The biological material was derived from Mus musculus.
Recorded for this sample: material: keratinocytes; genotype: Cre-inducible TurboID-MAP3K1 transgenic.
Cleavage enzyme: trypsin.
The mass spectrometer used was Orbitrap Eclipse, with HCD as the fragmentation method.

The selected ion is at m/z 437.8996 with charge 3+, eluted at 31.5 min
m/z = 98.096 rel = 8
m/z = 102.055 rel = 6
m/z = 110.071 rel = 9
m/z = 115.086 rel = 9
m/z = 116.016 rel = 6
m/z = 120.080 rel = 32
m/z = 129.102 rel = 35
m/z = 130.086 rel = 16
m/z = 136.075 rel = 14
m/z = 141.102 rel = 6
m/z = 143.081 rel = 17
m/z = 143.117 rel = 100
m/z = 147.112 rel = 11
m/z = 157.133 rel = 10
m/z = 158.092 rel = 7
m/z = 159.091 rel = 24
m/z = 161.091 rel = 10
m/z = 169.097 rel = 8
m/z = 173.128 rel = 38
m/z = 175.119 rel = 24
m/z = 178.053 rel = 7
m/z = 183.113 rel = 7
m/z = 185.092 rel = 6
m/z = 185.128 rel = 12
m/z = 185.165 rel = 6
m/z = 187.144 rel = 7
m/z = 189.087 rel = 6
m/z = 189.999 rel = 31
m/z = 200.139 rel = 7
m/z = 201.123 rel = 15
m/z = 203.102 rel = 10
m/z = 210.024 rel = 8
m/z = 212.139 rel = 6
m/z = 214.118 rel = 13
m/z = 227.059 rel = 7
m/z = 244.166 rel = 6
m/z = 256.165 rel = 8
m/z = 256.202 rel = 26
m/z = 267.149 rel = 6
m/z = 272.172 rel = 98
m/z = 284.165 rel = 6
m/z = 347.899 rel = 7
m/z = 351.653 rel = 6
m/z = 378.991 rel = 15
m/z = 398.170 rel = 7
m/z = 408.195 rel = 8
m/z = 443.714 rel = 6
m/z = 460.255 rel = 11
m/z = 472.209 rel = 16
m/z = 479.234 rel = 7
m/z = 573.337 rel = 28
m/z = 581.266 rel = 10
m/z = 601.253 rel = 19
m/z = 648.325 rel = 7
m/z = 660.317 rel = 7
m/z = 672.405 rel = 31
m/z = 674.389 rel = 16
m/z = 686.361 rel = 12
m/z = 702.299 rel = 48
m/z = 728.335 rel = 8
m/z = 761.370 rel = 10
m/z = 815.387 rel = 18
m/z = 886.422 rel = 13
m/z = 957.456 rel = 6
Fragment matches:
- a1, 143.117
- y5, 702.299
- a2, 256.202
- y1, 175.119
- y4, 601.253
- y6, 815.387
- y3, 472.209
- int. AAA, 214.118
- y7, 886.422
- H immonium, 110.071
- y6++, 408.195
- int. LAA, 256.165
- y1-NH3, 158.092
- y8++, 479.234
- y8, 957.456
- y5++, 351.653
- E immonium, 102.055
- y7++, 443.714
Match: (cam)-ILAAALTEC(cam)HR
Match confidence: 0.70
Precursor neutral mass: 1310.677 Da